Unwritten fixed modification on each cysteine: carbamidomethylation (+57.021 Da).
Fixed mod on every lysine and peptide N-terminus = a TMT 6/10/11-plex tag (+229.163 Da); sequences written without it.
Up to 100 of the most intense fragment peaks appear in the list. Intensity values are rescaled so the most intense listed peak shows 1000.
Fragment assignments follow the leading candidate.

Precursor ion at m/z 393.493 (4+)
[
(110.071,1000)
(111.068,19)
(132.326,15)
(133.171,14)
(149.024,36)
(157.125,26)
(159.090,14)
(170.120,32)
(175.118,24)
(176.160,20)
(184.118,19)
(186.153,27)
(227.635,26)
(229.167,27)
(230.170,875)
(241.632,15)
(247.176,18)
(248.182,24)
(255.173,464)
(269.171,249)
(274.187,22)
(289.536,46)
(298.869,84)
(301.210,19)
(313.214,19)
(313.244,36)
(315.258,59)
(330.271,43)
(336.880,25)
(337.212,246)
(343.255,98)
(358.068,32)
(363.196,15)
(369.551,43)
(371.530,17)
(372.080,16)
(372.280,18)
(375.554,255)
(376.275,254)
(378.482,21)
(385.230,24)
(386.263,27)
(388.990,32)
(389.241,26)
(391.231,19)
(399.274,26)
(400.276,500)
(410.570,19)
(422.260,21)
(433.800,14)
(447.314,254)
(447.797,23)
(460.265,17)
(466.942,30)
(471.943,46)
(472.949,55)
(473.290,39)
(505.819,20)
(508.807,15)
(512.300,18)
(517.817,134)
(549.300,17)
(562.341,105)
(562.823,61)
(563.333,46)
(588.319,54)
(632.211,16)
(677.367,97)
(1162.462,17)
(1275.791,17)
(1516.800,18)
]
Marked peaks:
y1+ +K	376.28
y2+ +A	447.31
y3+ +D	562.34
y4+ +D	677.37
y5++ +K	517.82
y6+++ +H	391.23
b1+ +L	343.26
b2+ +G	400.28
b3++ +H	269.17
b4++ +K	447.80
b4+++	298.87
b5+++ +D	337.21
b6++ +D	562.82
b6+++	375.55
y5-H2O++	508.81
a1+	315.26
a2+	372.28
parent-H2O++++	388.99
parent-NH3++++	389.24
int. KD	473.29
int. KDD	588.32
immonium H	110.07
intact tag	230.17
Proposed sequence: LGHKDDAK
Confidence in the match: 99%
Not ruled out: none
Theoretical neutral mass: 1569.9447 Da
Share of listed intensity explained: 74%
Cleavages seen: 7 of 7
Termini: one end was not made by the enzyme
Residues the ladder does not order: none

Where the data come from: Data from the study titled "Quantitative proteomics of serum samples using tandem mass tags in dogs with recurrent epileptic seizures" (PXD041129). The sample material stems from Canis lupus. Recorded for this sample: material: serum. enzyme=trypsin. Analysis was carried out on Q Exactive.